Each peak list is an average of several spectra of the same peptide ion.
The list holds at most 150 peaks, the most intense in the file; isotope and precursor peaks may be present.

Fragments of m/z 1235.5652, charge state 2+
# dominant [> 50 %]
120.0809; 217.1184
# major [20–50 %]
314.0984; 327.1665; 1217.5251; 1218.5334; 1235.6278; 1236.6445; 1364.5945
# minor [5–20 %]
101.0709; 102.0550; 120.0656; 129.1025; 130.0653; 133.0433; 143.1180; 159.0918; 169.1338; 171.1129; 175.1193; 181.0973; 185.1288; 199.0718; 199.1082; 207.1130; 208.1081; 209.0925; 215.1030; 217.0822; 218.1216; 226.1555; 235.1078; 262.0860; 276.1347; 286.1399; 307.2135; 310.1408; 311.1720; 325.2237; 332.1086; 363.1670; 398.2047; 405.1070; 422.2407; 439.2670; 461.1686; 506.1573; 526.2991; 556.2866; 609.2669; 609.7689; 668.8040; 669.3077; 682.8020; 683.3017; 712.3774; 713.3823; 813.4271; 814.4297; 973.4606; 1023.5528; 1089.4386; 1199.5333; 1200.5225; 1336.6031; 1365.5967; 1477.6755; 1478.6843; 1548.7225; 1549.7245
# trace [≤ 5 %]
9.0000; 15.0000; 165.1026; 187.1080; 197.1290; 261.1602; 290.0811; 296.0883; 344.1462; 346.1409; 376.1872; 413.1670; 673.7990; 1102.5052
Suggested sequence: KPVNSWTC(cam)EDFLAVDESFQPT (high)
PTMs: carbamidomethylation on C8
Elemental formula: C110H160N26O37S
Theoretical neutral mass: 2469.1158 Da
Protein's organism: Escherichia coli
Residues the ladder does not order: K1-P2, V14-Q19
Assignments:
120.07 → y1
217.12 → y2
226.16 → b2
325.22 → b3
439.27 → b4
526.30 → b5
712.38 → b6
813.43 → b7
973.46 → b8
1102.51 → b9
1217.53 → b10
609.27 → b10^2+
1364.59 → b11
682.80 → b11^2+
1477.68 → b12
1548.72 → b13
102.06 → y1-H2O
199.11 → y2-H2O
327.17 → y3-H2O
307.21 → b3-H2O
422.24 → b4-NH3
673.80 → b11-H2O^2+
1336.60 → a11
143.12 → int(AV-CO)
169.13 → int(PV-CO)
171.11 → int(AV)
185.13 → int(LA)
187.11 → int(VD-CO)
197.13 → int(PV)
199.07 → int(ES-H2O)
207.11 → int(SF-CO)
215.10 → int(VD)
217.08 → int(ES)
235.11 → int(SF)
261.16 → int(FL)
262.09 → int(TC(cam))
276.13 → int(FQ)
286.14 → int(AVD)
290.08 → int(C(cam)E)
311.17 → int(PVN)
314.10 → int(DES-H2O)
332.11 → int(DES)
344.15 → int(VDE)
363.17 → int(SFQ)
376.19 → int(DFL)
398.20 → int(PVNS)
405.11 → int(C(cam)ED)
506.16 → int(TC(cam)ED)
101.07 → Imm-Q
120.08 → Imm-F
133.04 → Imm-C(cam)
159.09 → Imm-W
218.12 → y2 M+1
609.77 → b10^2+ M+1
683.30 → b11^2+ M+1
713.38 → b6 M+1
814.43 → b7 M+1
1218.53 → b10 M+1
1365.60 → b11 M+1
1478.68 → b12 M+1
1549.72 → b13 M+1

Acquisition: Sample origin: Escherichia coli. Tandem mass spectra were obtained by HCD.